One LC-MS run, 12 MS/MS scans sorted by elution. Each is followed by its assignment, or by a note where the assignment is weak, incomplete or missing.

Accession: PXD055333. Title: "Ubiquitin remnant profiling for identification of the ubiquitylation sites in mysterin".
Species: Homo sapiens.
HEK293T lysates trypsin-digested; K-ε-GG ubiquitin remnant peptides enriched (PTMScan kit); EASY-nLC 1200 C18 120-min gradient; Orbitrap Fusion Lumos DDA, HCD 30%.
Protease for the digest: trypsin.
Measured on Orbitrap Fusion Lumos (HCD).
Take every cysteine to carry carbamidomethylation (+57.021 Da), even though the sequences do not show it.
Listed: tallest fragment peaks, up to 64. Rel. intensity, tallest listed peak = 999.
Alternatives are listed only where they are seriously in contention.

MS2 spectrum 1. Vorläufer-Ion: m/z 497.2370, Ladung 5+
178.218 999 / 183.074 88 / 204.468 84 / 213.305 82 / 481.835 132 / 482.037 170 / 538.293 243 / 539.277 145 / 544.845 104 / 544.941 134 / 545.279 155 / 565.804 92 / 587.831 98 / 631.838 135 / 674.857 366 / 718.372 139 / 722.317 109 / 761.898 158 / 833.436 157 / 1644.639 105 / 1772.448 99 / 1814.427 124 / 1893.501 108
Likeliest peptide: NDKSEEEQSSSSVK(gg)KDETNVK 0.80 or NDKSEEEQSSSSVKK(gg)DETNVK 0.05
The peaks do not settle the modification site.
Fragment ions (first sequence):
538.293  y8++
587.831  y9++
674.857  y11++
718.372  y12++
761.898  y13++
833.436  y7

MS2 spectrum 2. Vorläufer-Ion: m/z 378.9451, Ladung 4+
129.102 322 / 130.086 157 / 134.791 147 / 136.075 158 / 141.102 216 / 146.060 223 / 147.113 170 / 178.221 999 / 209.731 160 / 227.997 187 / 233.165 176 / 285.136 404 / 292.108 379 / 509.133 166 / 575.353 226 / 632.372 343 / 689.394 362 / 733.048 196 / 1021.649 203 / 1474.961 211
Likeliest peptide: FHYGTAFGGSK(gg)VK 0.90
Fragment ions:
129.102  y1-H2O
130.086  y1-NH3
136.075  immonium Y
147.113  y1
285.136  b2
575.353  y4
632.372  y5
689.394  y6

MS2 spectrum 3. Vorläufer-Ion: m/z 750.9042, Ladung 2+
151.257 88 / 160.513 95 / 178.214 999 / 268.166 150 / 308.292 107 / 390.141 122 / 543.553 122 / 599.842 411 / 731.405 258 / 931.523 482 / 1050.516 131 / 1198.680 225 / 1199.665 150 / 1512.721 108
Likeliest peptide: STNPGISIGDVAK(gg)K 0.50 or STNPGISIGDVAKK(gg) 0.05
The peaks do not settle the modification site.
Fragment ions (first sequence):
268.166  internal PGI
599.842  y11++
731.405  y6
931.523  y8
1198.680  y11

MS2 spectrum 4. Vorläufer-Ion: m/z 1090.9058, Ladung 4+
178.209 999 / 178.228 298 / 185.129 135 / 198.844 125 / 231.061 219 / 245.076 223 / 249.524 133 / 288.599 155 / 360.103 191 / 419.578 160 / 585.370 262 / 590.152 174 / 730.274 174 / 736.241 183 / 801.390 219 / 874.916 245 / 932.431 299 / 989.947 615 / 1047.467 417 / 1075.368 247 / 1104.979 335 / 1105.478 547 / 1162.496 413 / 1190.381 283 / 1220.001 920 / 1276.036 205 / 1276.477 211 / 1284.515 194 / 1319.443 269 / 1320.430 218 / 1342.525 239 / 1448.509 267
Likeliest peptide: LAADEDDDDDDEEDDDEDDDDDDFDDEEAEEKAPVKK(gg) 0.50 or LAADEDDDDDDEEDDDEDDDDDDFDDEEAEEKAPVK(gg)K 0.40
The peaks do not settle the modification site.
Fragment ions (first sequence):
185.129  b2
231.061  internal DD
245.076  internal DE
360.103  internal DED
585.370  y4
801.390  y13++
874.916  y14++
932.431  y15++
989.947  y16++
1047.467  y17++
1075.368  b10
1104.979  y18++
1105.478  y18++ iso1
1162.496  y19++
1190.381  b11
1220.001  y20++
1284.515  y21++
1319.443  b12
1448.509  b13

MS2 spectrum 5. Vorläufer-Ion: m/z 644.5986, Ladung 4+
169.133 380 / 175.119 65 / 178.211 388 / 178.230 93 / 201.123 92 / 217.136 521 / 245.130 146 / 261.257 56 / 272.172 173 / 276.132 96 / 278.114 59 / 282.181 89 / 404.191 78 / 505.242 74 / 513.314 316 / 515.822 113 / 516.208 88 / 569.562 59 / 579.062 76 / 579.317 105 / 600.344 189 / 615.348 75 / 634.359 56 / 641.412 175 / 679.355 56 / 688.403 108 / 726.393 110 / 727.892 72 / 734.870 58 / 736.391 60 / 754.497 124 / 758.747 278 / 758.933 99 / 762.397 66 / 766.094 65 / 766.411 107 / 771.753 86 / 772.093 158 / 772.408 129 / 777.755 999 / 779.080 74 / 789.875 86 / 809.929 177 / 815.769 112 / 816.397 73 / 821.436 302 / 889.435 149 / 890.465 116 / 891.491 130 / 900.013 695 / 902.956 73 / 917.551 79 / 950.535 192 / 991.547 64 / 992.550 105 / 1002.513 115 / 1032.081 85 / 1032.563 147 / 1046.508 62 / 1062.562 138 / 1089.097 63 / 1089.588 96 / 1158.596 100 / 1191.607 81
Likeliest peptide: IMGPNYTPGKK(gg)EDLYLKPIQR 0.85 or IMGPNYTPGK(gg)KEDLYLKPIQR 0.10
The peaks do not settle the modification site.
Fragment ions (first sequence):
175.119  y1
217.136  a2
245.130  b2
278.114  internal NY
513.314  y4
515.822  y8++
600.344  y14+++
641.412  y5
726.393  y17+++
754.497  y6
758.747  y18+++
758.933  y11++
777.755  y19+++
821.436  y20+++
891.491  y14-NH3++
900.013  y14++
917.551  y7
950.535  y15++
1032.081  y16++
1089.097  y17++

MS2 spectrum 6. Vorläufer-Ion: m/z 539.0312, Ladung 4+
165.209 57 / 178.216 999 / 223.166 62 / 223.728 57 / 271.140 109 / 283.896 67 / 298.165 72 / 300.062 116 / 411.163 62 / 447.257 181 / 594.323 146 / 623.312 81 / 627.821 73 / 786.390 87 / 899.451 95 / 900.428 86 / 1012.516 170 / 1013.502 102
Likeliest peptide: GEHSIVYLK(gg)PSYAFGSVGK 0.90
Fragment ions:
411.163  b4
447.257  y5
594.323  y6
623.312  b6
627.821  y11++
786.390  b7
899.451  b8
1012.516  y10

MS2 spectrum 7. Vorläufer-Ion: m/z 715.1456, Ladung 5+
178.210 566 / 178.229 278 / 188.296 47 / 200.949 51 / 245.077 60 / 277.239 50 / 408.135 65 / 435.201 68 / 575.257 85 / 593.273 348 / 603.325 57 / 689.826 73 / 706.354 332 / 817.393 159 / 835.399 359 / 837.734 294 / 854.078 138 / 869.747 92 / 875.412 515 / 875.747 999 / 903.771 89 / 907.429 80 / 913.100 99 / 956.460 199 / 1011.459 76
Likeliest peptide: K(gg)SEIEYYAM(ox)LAKTGVHHYSGNNIELGTACGK 0.35 or KSEIEYYAM(ox)LAK(gg)TGVHHYSGNNIELGTACGK 0.25
The peaks do not settle the modification site.
Fragment ions (first sequence):
435.201  y4
575.257  y6-H2O
593.273  y6
706.354  y7
817.393  y8-H2O
835.399  y8
875.412  b22+++
875.747  b22+++ iso1
913.100  b23+++

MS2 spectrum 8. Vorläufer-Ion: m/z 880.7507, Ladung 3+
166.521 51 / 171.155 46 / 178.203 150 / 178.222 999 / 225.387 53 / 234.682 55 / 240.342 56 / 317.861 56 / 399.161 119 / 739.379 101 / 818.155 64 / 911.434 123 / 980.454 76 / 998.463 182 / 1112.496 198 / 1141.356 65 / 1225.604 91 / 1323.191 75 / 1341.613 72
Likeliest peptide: QALK(gg)EFGEPWDLNSGDGAFYGPK 0.60
Fragment ions:
739.379  y7
911.434  y9
980.454  y10-H2O
998.463  y10
1112.496  y11
1225.604  y12

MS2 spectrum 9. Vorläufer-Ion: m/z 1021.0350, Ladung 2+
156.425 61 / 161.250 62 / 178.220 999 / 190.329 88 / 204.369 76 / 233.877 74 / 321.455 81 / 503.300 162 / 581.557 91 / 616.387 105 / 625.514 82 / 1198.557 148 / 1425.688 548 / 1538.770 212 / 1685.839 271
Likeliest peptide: K(gg)LFIGGLSFETTEESLR 0.90
Fragment ions:
503.300  b3
616.387  b4
1198.557  y10
1425.688  y13
1538.770  y14
1685.839  y15

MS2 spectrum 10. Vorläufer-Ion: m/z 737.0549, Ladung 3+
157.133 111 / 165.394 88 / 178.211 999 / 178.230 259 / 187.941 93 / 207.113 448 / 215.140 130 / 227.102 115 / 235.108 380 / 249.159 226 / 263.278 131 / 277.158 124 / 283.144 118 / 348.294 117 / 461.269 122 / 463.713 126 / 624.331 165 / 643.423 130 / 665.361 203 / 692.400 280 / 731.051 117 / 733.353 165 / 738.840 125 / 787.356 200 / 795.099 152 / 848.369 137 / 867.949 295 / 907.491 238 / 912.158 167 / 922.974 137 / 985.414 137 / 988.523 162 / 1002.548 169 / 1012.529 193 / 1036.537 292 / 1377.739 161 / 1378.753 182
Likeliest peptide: AYIQENLELVEK(gg)GFSNLK 0.90
Fragment ions:
207.113  a2
235.108  b2
461.269  y4
665.361  y6
731.051  p-H2O+++
907.491  y7
922.974  y15-NH3++
1036.537  y8
1377.739  y11
1378.753  y11 iso1

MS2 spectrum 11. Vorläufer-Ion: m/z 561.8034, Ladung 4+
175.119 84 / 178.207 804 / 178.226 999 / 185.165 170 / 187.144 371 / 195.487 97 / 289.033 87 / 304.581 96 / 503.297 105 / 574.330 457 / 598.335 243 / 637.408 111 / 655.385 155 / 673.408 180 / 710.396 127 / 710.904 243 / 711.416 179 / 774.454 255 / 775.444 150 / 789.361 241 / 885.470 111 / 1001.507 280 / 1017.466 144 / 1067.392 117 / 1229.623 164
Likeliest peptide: VLDFEHFLPMLQTVAK(gg)NK 0.90
Fragment ions:
185.165  a2
503.297  y3
574.330  y4
673.408  y5
774.454  y6
885.470  y14++
1001.507  b8
1229.623  b10

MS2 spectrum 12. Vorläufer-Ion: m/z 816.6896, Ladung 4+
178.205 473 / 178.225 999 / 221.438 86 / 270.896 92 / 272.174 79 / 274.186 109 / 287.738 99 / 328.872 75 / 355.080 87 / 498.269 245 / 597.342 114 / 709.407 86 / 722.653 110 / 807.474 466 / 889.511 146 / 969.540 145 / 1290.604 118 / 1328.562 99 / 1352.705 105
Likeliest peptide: TGTLTEDGLDVMGVVPLK(gg)GQAFLPLVPEPR 0.60
Fragment ions:
272.174  y2
498.269  y4
597.342  y5
709.407  internal PLK(gg)GQA
807.474  y7
1290.604  b13